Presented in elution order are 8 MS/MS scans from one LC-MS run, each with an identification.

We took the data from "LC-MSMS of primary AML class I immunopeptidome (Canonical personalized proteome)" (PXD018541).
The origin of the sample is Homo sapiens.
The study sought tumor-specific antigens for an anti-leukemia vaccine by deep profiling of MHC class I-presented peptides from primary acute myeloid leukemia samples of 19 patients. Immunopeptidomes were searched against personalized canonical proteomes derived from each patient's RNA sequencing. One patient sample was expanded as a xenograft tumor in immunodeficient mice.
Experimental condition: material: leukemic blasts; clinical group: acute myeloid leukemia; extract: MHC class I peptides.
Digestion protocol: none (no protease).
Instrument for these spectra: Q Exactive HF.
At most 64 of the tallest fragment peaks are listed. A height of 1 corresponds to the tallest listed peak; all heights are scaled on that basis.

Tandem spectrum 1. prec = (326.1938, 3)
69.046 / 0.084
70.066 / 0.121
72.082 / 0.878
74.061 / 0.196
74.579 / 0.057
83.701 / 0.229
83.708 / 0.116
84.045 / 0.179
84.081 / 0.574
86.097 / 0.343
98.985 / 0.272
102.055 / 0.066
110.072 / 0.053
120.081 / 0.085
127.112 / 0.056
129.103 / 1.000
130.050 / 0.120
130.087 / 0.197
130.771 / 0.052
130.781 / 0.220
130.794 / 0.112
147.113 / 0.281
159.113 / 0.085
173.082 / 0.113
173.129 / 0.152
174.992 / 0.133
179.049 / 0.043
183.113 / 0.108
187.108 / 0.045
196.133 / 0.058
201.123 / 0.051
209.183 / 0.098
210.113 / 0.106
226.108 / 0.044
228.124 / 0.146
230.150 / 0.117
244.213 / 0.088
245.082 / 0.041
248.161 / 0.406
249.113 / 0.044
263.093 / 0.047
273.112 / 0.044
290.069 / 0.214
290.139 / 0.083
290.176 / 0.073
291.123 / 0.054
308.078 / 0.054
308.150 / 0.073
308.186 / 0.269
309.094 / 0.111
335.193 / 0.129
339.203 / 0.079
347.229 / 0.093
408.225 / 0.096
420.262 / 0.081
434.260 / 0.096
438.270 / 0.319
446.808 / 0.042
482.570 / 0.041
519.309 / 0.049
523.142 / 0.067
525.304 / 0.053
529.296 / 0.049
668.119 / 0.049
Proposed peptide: TVKEALSTK 99%
Theoretical neutral mass: 975.5601 Da | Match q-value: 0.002 | Precursor neutral mass: 975.560 Da
Fragment annotation: [(72.08, "immonium V"), (74.06, "y1^2"), (84.05, "immonium E-18"), (84.08, "immonium K-17"), (86.10, "immonium L/I"), (102.06, "immonium E"), (129.10, "y1-18"), (130.09, "y1-17"), (147.11, "y1"), (173.13, "a2"), (183.11, "b2-18"), (201.12, "b2"), (230.15, "y2-18"), (248.16, "y2"), (335.19, "y3"), (438.27, "y8^2"), (519.31, "y5"), (529.30, "b5")]

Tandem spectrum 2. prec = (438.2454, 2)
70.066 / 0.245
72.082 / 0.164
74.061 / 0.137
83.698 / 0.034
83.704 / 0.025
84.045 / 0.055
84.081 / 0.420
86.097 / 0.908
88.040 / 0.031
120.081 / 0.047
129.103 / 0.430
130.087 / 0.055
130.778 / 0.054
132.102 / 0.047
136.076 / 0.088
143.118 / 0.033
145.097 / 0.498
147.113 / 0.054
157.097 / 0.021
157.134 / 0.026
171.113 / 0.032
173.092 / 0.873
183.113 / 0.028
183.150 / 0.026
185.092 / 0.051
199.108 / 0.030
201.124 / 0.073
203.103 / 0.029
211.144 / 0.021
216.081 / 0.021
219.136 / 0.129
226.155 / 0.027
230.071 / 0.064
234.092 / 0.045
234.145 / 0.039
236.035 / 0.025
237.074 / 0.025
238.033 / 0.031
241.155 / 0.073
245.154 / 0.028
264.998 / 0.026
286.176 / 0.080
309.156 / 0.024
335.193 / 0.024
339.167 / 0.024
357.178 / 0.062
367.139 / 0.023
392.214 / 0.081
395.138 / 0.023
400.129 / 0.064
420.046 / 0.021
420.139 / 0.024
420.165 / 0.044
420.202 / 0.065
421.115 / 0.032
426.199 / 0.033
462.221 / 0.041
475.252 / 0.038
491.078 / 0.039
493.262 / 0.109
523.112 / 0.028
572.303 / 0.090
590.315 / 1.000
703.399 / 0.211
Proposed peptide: TALPTGTSK 99%
Theoretical neutral mass: 874.4760 Da | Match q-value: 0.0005 | Precursor neutral mass: 874.476 Da
Fragment annotation: [(70.07, "immonium P"), (74.06, "a1"), (84.08, "immonium K-17"), (86.10, "immonium L/I"), (129.10, "y1-18"), (130.09, "y1-17"), (145.10, "a2"), (147.11, "y1"), (171.11, "PT-28 internal"), (173.09, "b2"), (183.15, "LP-28 internal"), (199.11, "PT internal"), (211.14, "LP internal"), (234.15, "y2"), (286.18, "b3"), (335.19, "y3"), (357.18, "PTGT internal"), (392.21, "y4"), (475.25, "y5-18"), (493.26, "y5"), (572.30, "y6-18"), (590.32, "y6"), (703.40, "y7")]

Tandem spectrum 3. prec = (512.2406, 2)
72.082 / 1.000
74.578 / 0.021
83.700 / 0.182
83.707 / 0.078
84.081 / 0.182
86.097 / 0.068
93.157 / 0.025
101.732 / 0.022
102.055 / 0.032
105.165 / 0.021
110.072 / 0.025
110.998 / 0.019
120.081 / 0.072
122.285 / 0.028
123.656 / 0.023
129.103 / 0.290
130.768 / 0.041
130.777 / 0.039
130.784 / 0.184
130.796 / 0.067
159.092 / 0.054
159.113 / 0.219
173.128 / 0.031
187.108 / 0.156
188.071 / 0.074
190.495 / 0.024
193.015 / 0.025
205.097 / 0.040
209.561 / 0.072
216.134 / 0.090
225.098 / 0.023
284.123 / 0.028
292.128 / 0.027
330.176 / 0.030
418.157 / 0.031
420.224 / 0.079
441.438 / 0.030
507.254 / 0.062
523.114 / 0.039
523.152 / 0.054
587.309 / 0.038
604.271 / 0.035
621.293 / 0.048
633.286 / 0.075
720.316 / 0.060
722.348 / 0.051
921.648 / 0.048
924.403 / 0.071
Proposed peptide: VSDTNSKSW 99%
Theoretical neutral mass: 1022.4669 Da | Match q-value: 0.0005 | Precursor neutral mass: 1022.467 Da
Fragment annotation: [(72.08, "immonium V"), (84.08, "immonium K-17"), (159.09, "immonium W"), (159.11, "a2"), (187.11, "b2"), (205.10, "y1"), (216.13, "SK internal"), (284.12, "b3-18"), (292.13, "y2"), (330.18, "NSK internal"), (418.16, "SDTN internal"), (420.22, "y3"), (507.25, "y4"), (604.27, "y5-17"), (621.29, "y5"), (722.35, "y6"), (924.40, "y8")]

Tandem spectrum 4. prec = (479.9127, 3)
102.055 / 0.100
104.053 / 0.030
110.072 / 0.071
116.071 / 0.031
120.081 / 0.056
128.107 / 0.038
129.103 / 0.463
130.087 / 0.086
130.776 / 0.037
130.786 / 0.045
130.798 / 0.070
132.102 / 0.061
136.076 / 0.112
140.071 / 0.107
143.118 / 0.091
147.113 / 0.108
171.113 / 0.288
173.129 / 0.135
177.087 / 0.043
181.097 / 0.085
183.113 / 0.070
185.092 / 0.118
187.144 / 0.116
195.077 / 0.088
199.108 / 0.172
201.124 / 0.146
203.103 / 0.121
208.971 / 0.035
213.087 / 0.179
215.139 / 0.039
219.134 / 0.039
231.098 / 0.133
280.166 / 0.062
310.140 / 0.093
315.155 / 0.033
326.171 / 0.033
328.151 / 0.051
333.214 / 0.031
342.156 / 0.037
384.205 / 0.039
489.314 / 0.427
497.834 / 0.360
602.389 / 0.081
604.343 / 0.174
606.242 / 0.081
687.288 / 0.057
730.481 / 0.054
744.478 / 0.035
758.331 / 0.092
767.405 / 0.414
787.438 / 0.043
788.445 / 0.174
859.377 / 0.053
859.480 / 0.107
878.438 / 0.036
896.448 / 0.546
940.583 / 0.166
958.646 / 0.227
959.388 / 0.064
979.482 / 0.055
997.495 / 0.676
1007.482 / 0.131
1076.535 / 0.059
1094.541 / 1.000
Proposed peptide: ETLPTEYDSRVK 99%
Theoretical neutral mass: 1436.7147 Da | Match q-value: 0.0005 | Precursor neutral mass: 1436.716 Da
Fragment annotation: [(102.06, "a1"), (129.10, "y1-18"), (130.09, "y1-17"), (136.08, "immonium Y"), (147.11, "y1"), (171.11, "PT-28 internal"), (181.10, "PT-18 internal"), (187.14, "TL-28 internal"), (199.11, "PT internal"), (203.10, "a2"), (213.09, "b2-18"), (215.14, "TL internal"), (231.10, "b2"), (310.14, "PTE-18 internal"), (326.17, "b3-18"), (328.15, "PTE internal"), (384.21, "y6^2"), (489.31, "y4"), (604.34, "y5"), (606.24, "PTEYD internal"), (767.41, "y6"), (878.44, "y7-18"), (896.45, "y7"), (979.48, "y8-18"), (997.50, "y8"), (1076.54, "y9-18"), (1094.54, "y9")]

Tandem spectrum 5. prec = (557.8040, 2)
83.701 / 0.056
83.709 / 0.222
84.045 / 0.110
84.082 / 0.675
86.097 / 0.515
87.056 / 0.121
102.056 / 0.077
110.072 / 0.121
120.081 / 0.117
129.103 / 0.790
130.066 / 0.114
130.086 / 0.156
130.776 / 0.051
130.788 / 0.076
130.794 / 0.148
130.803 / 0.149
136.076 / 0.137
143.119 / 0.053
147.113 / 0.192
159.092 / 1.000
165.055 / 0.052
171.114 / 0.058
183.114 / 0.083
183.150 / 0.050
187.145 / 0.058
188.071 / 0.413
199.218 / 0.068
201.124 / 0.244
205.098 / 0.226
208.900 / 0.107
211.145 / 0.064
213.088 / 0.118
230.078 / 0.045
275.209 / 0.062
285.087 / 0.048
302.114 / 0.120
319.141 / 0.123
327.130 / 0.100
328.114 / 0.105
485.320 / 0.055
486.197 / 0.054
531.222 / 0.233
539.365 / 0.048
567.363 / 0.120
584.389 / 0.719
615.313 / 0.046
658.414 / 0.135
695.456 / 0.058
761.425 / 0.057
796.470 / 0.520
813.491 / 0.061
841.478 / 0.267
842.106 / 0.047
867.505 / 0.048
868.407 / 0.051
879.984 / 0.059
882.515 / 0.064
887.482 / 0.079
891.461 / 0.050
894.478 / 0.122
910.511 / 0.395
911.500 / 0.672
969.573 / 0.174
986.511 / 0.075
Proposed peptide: KTRVVPDNW 99%
Theoretical neutral mass: 1113.5931 Da | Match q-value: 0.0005 | Precursor neutral mass: 1113.593 Da
Fragment annotation: [(84.08, "immonium K-17"), (87.06, "immonium N"), (159.09, "immonium W"), (205.10, "y1"), (302.11, "y2-17"), (319.14, "y2"), (327.13, "PDN internal"), (485.32, "b4"), (531.22, "y4"), (567.36, "b5-17"), (584.39, "b5"), (796.47, "b7"), (882.52, "a8"), (910.51, "b8"), (986.51, "y8")]

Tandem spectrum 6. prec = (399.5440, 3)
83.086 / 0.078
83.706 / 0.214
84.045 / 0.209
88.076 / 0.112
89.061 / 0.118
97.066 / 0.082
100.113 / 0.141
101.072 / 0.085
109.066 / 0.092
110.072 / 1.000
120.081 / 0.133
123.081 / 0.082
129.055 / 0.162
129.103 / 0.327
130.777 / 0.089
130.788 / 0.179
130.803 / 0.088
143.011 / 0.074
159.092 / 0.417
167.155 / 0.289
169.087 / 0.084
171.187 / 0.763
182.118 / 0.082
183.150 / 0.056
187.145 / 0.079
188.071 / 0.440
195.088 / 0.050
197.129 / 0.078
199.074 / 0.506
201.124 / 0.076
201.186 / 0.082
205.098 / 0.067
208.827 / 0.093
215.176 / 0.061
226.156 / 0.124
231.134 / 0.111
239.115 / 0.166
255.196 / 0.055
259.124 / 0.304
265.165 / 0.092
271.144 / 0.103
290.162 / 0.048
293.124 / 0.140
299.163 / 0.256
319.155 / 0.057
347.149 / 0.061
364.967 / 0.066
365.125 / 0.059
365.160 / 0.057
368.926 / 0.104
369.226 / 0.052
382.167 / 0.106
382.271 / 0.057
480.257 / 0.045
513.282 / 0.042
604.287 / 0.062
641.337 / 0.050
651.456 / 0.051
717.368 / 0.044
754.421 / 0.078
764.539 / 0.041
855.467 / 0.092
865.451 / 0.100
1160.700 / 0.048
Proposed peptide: HTIQIRQDW 98%
Theoretical neutral mass: 1195.6098 Da | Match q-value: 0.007 | Precursor neutral mass: 1195.610 Da
Fragment annotation: [(84.05, "immonium Q-17"), (101.07, "immonium Q"), (110.07, "immonium H"), (159.09, "immonium W"), (205.10, "y1"), (239.12, "b2"), (480.26, "b4"), (604.29, "y4"), (717.37, "y5")]

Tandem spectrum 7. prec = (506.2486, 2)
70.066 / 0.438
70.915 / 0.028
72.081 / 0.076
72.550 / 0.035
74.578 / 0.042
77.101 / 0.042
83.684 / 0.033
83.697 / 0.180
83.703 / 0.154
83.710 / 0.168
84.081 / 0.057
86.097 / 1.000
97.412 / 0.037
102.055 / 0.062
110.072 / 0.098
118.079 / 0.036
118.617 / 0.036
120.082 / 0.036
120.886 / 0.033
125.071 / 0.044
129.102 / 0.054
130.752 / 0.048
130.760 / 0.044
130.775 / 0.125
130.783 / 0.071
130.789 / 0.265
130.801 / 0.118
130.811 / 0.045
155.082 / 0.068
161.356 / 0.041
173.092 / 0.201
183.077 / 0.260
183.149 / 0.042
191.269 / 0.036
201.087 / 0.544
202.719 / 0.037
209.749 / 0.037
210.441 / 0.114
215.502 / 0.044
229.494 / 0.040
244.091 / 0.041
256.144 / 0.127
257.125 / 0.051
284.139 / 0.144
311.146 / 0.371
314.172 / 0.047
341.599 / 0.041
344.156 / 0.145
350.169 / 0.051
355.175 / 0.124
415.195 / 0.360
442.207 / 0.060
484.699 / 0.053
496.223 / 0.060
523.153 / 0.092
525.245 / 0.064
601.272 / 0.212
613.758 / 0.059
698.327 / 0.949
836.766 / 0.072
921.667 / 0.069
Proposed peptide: EALPWASTH 99%
Theoretical neutral mass: 1010.4821 Da | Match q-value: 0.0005 | Precursor neutral mass: 1010.483 Da
Fragment annotation: [(70.07, "immonium P"), (86.10, "immonium L/I"), (102.06, "a1"), (110.07, "immonium H"), (173.09, "a2"), (183.08, "b2-18"), (201.09, "b2"), (256.14, "PW-28 internal"), (257.13, "y2"), (284.14, "PW internal"), (314.17, "b3"), (344.16, "y3"), (355.18, "PWA internal"), (415.20, "y4"), (442.21, "PWAS internal"), (601.27, "y5"), (698.33, "y6")]

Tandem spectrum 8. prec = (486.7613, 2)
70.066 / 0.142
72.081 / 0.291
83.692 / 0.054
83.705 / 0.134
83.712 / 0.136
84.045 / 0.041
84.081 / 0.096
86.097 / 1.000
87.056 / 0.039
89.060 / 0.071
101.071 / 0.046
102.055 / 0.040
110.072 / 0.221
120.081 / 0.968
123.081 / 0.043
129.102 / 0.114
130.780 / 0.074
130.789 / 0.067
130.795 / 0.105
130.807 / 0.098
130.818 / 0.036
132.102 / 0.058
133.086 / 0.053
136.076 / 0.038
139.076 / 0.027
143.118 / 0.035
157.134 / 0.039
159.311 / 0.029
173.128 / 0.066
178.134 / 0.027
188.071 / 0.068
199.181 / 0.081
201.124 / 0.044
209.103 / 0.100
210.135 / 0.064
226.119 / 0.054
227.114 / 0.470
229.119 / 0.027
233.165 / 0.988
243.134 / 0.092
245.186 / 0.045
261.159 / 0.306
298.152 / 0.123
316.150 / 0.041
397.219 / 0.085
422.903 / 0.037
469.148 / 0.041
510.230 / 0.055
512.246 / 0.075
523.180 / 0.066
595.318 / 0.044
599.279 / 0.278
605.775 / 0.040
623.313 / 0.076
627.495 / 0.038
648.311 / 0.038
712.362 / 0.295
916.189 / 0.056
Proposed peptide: FLLSDVAHA 99%
Theoretical neutral mass: 971.5076 Da | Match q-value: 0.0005 | Precursor neutral mass: 971.508 Da
Fragment annotation: [(72.08, "immonium V"), (86.10, "immonium L/I"), (110.07, "immonium H"), (120.08, "immonium F"), (173.13, "LS-28 internal"), (201.12, "LS internal"), (209.10, "y2-18"), (227.11, "y2"), (233.17, "a2"), (261.16, "b2"), (298.15, "y3"), (316.15, "LSD internal"), (397.22, "y4"), (512.25, "y5"), (599.28, "y6"), (712.36, "y7")]